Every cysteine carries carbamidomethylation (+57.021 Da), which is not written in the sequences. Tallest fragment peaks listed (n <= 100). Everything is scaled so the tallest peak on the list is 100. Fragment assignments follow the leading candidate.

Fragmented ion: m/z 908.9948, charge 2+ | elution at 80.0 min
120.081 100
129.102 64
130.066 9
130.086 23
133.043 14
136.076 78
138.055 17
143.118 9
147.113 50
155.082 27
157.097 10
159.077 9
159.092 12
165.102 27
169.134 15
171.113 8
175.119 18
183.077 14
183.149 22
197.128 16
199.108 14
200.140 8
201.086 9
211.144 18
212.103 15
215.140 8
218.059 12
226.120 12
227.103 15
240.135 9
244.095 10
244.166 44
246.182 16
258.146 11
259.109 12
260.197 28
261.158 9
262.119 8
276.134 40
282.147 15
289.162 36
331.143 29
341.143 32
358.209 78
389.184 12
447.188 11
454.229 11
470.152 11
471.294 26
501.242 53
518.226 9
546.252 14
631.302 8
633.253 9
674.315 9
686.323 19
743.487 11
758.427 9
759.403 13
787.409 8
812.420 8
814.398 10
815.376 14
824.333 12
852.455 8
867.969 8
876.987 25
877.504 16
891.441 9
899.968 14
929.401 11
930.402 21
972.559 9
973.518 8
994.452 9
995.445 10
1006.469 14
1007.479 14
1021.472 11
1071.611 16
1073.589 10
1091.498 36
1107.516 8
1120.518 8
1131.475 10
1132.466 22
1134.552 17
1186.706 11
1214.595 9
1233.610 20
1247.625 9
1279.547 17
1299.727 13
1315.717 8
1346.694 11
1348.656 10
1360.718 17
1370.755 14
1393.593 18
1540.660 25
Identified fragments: y1 +K (147.11) | y2 +N (261.16) | y3 +P (358.21) | y4 +L (471.29) | y11 (1186.71) | y12 +E (1315.72) | y15++ +PYQ (852.46) | b2 +LP (211.14) | b5 +YQE (631.30) | b7 +GV (787.41) | b9 +SM(+15.99) (1021.47) | b10 +L (1134.55) | b11 +I (1247.63) | b12 +V (1346.69) | y1-H2O (129.10) | y1-NH3 (130.09) | a2 (183.15) | a7 (759.40) | int(PYQ) (389.18) | int(PYQE) (518.23) | int(PYQEGV) (674.32) | Imm-Y (136.08)
Interpretation: LPYQEGVSM(+15.99)LIVLPNK
Match probability: 0.99
Modified residues: oxidation on M9 | Formula: C83H137N19O24S | Calculated mass: 1815.9805 Da | Intensity explained: 28% | Source protein: Serpin peptidase inhibitor, clade A (alpha-1 antiproteinase, antitrypsin), member 10b (serpina10b, A0A8C4EM21) | Location: 275-290 | Order not fixed by the main ion series: Y3-Q4, G6-V7, S8-M9

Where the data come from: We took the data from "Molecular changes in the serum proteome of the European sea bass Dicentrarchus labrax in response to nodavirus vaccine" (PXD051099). Sample organism: Dicentrarchus labrax. The sample: material: blood serum. enzyme=trypsin. Instrument: Orbitrap Exploris 480.